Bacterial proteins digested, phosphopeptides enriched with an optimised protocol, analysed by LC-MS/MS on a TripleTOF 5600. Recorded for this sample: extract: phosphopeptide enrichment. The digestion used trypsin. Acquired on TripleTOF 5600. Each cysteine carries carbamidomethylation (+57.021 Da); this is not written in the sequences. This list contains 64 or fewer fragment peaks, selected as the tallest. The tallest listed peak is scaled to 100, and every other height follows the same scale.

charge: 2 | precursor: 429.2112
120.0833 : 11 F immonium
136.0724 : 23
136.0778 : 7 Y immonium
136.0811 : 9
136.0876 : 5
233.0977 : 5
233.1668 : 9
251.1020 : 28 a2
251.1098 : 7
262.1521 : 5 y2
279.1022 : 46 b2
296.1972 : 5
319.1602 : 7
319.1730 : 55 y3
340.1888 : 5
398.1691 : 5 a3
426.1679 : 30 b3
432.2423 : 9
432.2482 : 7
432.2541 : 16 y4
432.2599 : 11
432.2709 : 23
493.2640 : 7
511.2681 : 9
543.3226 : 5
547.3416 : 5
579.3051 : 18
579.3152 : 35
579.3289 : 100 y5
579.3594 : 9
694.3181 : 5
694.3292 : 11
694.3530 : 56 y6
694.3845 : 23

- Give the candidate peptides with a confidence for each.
  YDFIGSR
Estimated confidence: 99%

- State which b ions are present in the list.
  b2 and b3.